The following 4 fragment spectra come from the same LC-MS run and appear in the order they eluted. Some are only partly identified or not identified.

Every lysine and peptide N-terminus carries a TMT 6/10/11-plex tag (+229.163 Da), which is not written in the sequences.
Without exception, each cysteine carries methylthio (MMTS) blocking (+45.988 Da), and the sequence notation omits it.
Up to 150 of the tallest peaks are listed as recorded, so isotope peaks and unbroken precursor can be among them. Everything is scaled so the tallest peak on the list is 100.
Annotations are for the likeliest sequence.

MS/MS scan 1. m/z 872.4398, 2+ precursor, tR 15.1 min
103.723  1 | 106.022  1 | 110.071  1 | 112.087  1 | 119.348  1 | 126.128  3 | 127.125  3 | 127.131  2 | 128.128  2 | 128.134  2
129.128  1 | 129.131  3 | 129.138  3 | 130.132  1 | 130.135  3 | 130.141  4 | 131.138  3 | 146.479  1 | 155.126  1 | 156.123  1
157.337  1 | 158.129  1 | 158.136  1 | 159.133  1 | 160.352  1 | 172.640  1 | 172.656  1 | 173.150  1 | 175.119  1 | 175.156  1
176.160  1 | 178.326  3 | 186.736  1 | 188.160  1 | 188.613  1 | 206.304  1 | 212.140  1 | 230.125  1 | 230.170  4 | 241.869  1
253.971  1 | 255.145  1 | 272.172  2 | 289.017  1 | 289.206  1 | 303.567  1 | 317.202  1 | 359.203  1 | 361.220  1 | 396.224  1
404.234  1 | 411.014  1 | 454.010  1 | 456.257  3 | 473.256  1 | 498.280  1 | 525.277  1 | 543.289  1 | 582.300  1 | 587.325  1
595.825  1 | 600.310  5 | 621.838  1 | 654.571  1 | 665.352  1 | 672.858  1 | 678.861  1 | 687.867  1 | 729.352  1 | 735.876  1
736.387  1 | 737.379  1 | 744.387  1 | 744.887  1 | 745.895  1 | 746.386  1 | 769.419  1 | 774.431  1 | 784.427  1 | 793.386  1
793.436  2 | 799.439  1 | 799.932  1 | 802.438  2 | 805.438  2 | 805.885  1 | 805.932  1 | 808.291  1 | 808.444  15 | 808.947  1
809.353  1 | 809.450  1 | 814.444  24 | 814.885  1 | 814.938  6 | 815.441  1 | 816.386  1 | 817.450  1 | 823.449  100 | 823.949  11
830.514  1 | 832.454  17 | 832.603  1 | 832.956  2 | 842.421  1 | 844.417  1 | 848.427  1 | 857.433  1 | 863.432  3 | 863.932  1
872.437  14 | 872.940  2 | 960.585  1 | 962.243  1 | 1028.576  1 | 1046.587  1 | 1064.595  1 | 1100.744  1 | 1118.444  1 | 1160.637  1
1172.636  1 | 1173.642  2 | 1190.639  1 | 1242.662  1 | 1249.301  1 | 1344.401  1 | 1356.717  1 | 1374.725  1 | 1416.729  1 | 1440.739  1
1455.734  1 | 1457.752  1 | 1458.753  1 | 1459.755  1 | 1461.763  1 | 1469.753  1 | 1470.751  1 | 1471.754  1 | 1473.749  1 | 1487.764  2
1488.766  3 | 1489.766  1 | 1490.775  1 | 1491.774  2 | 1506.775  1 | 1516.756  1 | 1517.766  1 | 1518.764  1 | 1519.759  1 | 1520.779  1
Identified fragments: y1+ +R 175.119; y2+ +P 272.172; y3+ +S 359.203; y4+ +P 456.257; y5+ +S 543.289; y6+ +G 600.310; y7+ +E 729.352; y8+ +S 816.386; y9+ +K 1173.642; y9++ 587.325; b1+ +S 317.202; b2+ +S 404.234; y2-NH3+ 255.145; y5-H2O+ 525.277; y6-H2O+ 582.300; y10-H3PO4+ 1242.662; y10-H3PO4++ 621.838; y11-H3PO4++ 665.352; b3-H3PO4+ 473.256; b4-H3PO4+ 830.514; b6-H3PO4+ 1046.587; b8-H3PO4+ 1190.639; b8-H3PO4++ 595.825; b10-H3PO4+ 1374.725; b10-H3PO4++ 687.867; b11-H3PO4++ 736.387; a1+ 289.206; parent-H3PO4++ 823.449; parent-H2O++ 863.432; parent++ 872.437; imm. R-NH3 112.087; intact tag 230.170; tag reporter 126.128; tag reporter 127.125; tag reporter 127.131; tag reporter 128.128; tag reporter 128.134; tag reporter 129.128; tag reporter 129.131; tag reporter 129.138; tag reporter 130.132; tag reporter 130.135; tag reporter 130.141; tag reporter 131.138; parent-H3PO4++ isotope 823.949; parent-H2O++ isotope 863.932; parent++ isotope 872.940
Candidate: SSS[Phospho]KSEGSPSPR (tentative, 50%); else SS[Phospho]SKSEGSPSPR (tentative, 40%); else S[Phospho]SSKSEGSPSPR (speculative, 5%)
The site of the modification is ambiguous.

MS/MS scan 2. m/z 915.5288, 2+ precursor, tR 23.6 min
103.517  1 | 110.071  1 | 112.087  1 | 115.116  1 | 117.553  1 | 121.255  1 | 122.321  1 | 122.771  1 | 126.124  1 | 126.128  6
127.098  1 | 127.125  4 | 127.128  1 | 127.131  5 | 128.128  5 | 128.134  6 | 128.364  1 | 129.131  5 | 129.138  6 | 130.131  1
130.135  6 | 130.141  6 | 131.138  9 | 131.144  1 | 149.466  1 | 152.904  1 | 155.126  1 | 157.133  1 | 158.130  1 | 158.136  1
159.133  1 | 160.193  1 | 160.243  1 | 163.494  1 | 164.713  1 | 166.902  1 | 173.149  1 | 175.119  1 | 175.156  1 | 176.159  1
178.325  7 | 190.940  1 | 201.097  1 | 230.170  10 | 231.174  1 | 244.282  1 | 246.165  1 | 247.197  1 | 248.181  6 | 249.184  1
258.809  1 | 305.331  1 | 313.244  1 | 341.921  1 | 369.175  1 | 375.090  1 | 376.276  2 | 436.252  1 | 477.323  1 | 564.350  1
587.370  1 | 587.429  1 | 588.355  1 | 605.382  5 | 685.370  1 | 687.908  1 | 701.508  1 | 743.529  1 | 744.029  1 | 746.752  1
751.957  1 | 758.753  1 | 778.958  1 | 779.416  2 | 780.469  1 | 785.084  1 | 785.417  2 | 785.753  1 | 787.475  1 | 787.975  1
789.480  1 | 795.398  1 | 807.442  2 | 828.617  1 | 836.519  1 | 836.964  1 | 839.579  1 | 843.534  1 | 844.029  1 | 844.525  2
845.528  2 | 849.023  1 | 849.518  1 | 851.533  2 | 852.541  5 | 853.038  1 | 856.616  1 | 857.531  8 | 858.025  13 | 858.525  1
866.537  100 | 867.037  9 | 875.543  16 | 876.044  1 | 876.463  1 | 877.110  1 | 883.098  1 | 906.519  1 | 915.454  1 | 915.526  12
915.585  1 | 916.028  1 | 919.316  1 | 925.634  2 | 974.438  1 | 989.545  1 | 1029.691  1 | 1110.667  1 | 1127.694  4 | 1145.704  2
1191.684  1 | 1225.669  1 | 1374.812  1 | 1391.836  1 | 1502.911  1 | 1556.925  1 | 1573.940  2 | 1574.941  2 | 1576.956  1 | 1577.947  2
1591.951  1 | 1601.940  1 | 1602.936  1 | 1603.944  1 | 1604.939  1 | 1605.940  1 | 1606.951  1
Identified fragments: y1+ +K 376.276; y2+ +T 477.323; y3+ +Q 605.382; y5+ +SD 807.442; y6+ +S[Phospho] 974.438; b1+ +K 587.429; b2+ +R 743.529; b3+ +L 856.616; b6+ +S[Phospho]SD 1225.669; y3-H2O+ 587.370; y3-NH3+ 588.355; y6-H3PO4+ 876.463; y7-H3PO4+ 989.545; b4-H3PO4+ 925.634; b6-H3PO4+ 1127.694; b6-H3PO4++ 564.350; a3+ 828.617; parent-H3PO4++ 866.537; parent-H2O++ 906.519; parent++ 915.526; imm. R-NH3 112.087; intact tag 230.170; tag reporter 126.124; tag reporter 126.128; tag reporter 127.125; tag reporter 127.128; tag reporter 127.131; tag reporter 128.128; tag reporter 128.134; tag reporter 129.131; tag reporter 129.138; tag reporter 130.131; tag reporter 130.135; tag reporter 130.141; tag reporter 131.138; tag reporter 131.144; intact tag isotope 231.174; parent-H3PO4++ isotope 867.037; parent++ isotope 916.028
Candidate: KRLS[Phospho]SDQTK (firm, 98%)

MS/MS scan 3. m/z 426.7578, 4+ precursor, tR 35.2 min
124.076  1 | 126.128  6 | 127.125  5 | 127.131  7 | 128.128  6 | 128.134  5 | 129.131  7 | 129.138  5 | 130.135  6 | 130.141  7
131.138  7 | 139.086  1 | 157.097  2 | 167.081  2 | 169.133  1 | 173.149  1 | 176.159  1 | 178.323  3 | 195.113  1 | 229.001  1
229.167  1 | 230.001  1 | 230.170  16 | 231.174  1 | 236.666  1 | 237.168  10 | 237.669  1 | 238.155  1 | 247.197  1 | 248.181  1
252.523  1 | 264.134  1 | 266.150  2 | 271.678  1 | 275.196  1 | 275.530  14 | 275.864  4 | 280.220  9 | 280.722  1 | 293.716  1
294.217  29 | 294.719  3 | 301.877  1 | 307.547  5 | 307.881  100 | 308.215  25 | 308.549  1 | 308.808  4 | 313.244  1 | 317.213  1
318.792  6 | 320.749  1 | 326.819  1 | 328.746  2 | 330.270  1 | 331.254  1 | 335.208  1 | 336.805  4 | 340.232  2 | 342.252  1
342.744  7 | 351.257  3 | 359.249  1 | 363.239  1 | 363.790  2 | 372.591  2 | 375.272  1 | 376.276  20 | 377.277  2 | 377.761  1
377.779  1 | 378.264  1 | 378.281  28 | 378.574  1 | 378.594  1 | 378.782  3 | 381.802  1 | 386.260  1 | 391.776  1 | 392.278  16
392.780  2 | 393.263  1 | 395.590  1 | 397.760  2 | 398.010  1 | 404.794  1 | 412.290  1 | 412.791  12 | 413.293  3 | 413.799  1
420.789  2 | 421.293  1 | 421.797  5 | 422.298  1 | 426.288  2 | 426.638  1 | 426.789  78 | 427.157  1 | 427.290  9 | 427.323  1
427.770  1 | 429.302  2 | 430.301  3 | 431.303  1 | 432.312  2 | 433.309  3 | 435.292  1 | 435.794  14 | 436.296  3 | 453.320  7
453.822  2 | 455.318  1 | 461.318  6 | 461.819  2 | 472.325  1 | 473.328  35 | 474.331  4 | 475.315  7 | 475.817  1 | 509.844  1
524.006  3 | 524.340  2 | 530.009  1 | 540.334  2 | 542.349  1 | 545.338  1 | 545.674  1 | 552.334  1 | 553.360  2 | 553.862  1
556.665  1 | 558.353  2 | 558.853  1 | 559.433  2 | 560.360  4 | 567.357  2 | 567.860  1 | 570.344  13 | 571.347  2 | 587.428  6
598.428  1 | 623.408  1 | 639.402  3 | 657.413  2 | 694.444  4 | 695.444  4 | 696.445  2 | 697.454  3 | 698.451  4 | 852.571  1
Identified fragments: y1+ +K 376.276; y2+ +P 473.328; y2++ 237.168; y3+ +S 560.360; y4+ +P 657.413; b1+ +K 587.428; b1++ 294.217; b2++ +P 342.744; b3++ +V 392.278; y1-NH3+ 359.249; y2-H2O+ 455.318; y3-H2O+ 542.349; y3-H2O++ 271.678; y4-H2O+ 639.402; b4-H3PO4+ 852.571; b5-H3PO4++ 475.315; b7-H3PO4++ 567.357; a1+ 559.433; intact tag 230.170; tag reporter 126.128; tag reporter 127.125; tag reporter 127.131; tag reporter 128.128; tag reporter 128.134; tag reporter 129.131; tag reporter 129.138; tag reporter 130.135; tag reporter 130.141; tag reporter 131.138; intact tag isotope 231.174; y2++ isotope 237.669; b1++ isotope 294.719; y1+ isotope 377.277; b3++ isotope 392.780; y2+ isotope 474.331; b5-H3PO4++ isotope 475.817; b7-H3PO4++ isotope 567.860
Candidate: KPVS[Phospho]PPSPK (firm, 98%)

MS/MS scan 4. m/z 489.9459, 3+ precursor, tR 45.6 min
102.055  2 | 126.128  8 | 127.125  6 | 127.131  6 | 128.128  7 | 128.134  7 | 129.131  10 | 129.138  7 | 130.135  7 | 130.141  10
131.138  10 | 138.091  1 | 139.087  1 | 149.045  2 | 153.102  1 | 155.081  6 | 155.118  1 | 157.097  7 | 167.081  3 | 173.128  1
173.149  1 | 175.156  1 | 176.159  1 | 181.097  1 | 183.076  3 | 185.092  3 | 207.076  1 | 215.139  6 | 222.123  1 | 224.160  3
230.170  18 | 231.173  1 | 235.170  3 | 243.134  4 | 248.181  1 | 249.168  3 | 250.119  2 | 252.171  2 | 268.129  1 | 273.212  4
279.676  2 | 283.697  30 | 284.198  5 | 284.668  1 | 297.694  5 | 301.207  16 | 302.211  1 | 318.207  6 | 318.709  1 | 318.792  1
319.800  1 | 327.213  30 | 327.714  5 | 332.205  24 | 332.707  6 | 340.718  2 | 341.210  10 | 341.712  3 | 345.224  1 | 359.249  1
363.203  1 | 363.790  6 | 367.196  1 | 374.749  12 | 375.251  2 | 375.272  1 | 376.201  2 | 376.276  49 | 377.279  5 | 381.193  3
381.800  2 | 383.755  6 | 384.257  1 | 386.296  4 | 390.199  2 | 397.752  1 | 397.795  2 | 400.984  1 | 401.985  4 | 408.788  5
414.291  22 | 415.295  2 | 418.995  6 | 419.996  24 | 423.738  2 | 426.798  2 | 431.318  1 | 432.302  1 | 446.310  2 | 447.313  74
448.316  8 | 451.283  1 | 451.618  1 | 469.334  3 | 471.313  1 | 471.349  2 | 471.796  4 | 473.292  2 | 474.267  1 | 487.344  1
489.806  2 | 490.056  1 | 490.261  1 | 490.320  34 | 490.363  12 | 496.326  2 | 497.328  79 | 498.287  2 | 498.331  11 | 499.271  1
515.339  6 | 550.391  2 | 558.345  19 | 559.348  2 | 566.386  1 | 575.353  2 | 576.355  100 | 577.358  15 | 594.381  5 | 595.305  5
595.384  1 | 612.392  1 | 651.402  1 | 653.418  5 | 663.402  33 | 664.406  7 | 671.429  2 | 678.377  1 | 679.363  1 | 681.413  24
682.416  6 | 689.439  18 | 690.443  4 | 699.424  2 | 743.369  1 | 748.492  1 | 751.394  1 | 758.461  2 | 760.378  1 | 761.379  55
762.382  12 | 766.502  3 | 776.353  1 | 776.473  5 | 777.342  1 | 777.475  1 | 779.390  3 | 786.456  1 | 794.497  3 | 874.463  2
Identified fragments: y1+ +K 376.276; y2+ +A 447.313; y2++ 224.160; y3+ +E 576.355; y4+ +I 689.439; y4++ 345.224; y5+ +S 776.473; b1+ +A 301.207; b2+ +L 414.291; b3+ +T[Phospho] 595.305; b5+ +PS 779.390; y1-NH3+ 359.249; y3-H2O+ 558.345; y3-H2O++ 279.676; y4-H2O+ 671.429; y5-H2O+ 758.461; b3-H3PO4+ 497.328; b4-H3PO4+ 594.381; b5-H3PO4+ 681.413; b5-H2O+ 761.379; b6-H3PO4+ 794.497; b6-H2O+ 874.463; a1+ 273.212; a2+ 386.296; a5+ 751.394; internal PS-CO 157.097; internal PS-H2O 167.081; internal PS 185.092; internal IE-CO 215.139; internal IE 243.134; imm. E 102.055; intact tag 230.170; tag reporter 126.128; tag reporter 127.125; tag reporter 127.131; tag reporter 128.128; tag reporter 128.134; tag reporter 129.131; tag reporter 129.138; tag reporter 130.135; tag reporter 130.141; tag reporter 131.138; intact tag isotope 231.173; b1+ isotope 302.211; y1+ isotope 377.279; b2+ isotope 415.295; y2+ isotope 448.316; b3-H3PO4+ isotope 498.331; y3-H2O+ isotope 559.348; y3+ isotope 577.358; b4-H3PO4+ isotope 595.384; b5-H3PO4+ isotope 682.416; y4+ isotope 690.443; b5-H2O+ isotope 762.382; y5+ isotope 777.475
Candidate: ALT[Phospho]PSIEAK (firm, 99%)

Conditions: The sample was obtained from Mus musculus. Conditions of this sample: strain: C57BL/6J; material: quadriceps muscle; extract: TiO2 phosphopeptide enrichment (acetyl-lysine flow-through); sex: male; mixed groups: young, aged, aged + Corylin, pooled reference. Digestion protease: trypsin. The experiment used Orbitrap Fusion Lumos as its mass spectrometer.